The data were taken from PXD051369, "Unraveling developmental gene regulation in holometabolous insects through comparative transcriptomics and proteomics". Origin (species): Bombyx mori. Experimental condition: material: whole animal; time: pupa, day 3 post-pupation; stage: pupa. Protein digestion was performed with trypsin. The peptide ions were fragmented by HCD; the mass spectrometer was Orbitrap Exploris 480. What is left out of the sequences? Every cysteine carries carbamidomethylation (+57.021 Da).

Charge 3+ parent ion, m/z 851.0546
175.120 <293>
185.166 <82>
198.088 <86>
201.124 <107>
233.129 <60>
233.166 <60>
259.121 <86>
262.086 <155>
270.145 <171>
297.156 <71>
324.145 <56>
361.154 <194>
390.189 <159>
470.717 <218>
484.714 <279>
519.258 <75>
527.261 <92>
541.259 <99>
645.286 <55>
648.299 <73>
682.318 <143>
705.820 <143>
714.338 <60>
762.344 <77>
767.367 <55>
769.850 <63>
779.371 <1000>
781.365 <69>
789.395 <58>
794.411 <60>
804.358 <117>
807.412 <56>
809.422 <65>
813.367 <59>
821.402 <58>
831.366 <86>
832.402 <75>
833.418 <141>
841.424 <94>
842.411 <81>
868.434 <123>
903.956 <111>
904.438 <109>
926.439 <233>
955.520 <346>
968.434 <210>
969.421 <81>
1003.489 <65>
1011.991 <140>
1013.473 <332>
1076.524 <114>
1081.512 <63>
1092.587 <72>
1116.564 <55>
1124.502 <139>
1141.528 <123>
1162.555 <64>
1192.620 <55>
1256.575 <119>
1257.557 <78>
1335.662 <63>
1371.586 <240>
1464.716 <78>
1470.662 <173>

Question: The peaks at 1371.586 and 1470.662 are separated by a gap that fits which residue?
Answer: Between the peaks lies a gap of 99.076, matching valine (V), for which the residue mass is 99.068.

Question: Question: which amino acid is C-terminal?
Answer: Arginine, R.

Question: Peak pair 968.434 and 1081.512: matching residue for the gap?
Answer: Between the peaks lies a gap of 113.078, matching leucine or isoleucine (L/I), for which the residue mass is 113.084.

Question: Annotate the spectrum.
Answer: 175.120 -> y1 +R, 519.258 -> y4 +QSE, 682.318 -> y5 +Y, 779.371 -> y6 +P, 390.189 -> y6²⁺, 926.439 -> y7 +F, 1013.473 -> y8 +S, 1141.528 -> y9 +Q, 1256.575 -> y10 +D, 1371.586 -> y11 +D, 1470.662 -> y12 +V, 262.086 -> b2 +M(ox)N, 361.154 -> b3 +V, 645.286 -> b5 +FH, 831.366 -> b6 +W, 968.434 -> b7 +H, 484.714 -> b7²⁺, 1081.512 -> b8 +I, 541.259 -> b8²⁺, 648.299 -> b10²⁺ +VD, 705.820 -> b11²⁺ +D, 769.850 -> b12²⁺ +Q, 813.367 -> b13²⁺ +S, 1124.502 -> b18²⁺, 762.344 -> y6-NH3, 198.088 -> b2-CH4SO, 297.156 -> b3-CH4SO, 767.367 -> b6-CH4SO, 1162.555 -> b9-H2O, 804.358 -> b13-H2O²⁺, 324.145 -> internal HW

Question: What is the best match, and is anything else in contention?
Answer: M(ox)NVFHWHIVDDQSFPYQSER
Match confidence: 99%

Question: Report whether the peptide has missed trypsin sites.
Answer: No, none.

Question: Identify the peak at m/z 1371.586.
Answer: You are looking at y11 at m/z 1371.586, which corresponds to the last 11 residues (DDQSFPYQSER), charge 1+.